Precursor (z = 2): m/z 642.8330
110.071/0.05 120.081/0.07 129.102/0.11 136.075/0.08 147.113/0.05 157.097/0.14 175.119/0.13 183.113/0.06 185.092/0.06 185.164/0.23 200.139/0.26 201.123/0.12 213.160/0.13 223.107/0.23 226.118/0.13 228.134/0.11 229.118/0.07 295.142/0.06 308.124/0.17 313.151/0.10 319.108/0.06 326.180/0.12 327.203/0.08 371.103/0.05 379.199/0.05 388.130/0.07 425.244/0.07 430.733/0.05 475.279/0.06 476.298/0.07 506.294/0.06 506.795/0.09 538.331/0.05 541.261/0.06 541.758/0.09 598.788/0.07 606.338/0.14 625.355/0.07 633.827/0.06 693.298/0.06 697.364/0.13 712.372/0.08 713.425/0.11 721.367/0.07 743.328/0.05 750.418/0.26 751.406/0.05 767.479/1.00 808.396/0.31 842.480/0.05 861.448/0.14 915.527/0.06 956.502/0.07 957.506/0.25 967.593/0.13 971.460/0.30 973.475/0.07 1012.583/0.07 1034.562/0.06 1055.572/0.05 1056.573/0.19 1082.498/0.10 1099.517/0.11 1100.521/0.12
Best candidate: SYGVQPDLVIGH
Match confidence: 0.99
Modified residues: none
Formula: C58H89N15O18
Calculated monoisotopic mass: 1283.6510 Da
Intensity explained: 18%
Bond coverage: 6 of 11
Cleavage: one end was not made by the enzyme
Fragment matches:
- imm(H), 110.071
- imm(Y), 136.075
- a2, 223.107
- b3, 308.124
- y3, 326.180
- y4, 425.244
- y8-H2O 2+, 430.733
- y5, 538.331
- precursor-H2O 2+, 633.827
- y7, 750.418
- y8-NH3, 861.448
- y10, 1034.562

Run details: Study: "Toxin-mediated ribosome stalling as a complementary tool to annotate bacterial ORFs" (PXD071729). The sample was taken from Mycobacterium tuberculosis H37Rv. Peptides were produced with trypsin as the protease. What were the spectra measured on? Orbitrap Eclipse.